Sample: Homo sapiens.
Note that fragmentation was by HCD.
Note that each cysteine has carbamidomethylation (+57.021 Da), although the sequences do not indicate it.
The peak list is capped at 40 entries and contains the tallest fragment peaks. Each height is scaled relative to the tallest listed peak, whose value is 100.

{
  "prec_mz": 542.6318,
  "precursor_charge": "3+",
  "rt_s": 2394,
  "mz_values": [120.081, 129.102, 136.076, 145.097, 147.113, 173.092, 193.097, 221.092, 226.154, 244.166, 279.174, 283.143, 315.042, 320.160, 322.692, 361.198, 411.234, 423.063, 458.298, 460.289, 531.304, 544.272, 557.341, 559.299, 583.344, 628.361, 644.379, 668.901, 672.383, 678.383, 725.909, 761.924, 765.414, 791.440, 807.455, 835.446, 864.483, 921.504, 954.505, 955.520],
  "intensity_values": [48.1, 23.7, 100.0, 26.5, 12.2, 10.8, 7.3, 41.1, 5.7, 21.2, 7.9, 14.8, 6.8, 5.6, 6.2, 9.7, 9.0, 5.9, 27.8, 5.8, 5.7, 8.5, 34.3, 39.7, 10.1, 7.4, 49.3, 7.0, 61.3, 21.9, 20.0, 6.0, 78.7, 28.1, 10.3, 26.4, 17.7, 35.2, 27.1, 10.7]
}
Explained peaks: 120.081 [imm(F)] | 129.102 [y1-18] | 136.076 [imm(Y)] | 147.113 [y1] | 279.174 [y5(2+)] | 322.692 [y6(2+)] | 361.198 [b3] | 411.234 [int. PANK] | 460.289 [y4] | 531.304 [a5] | 557.341 [y5] | 559.299 [b5] | 644.379 [y6] | 672.383 [b6] | 791.440 [y7] | 807.455 [a7] | 835.446 [b7] | 954.505 [y8]
Top candidate: RGFPTIYFSPANKK (prob. 99%)
Error: +0.6 ppm
Bond coverage: 8 of 13
Protein's organism: Homo sapiens
Measured neutral mass: 1624.874 Da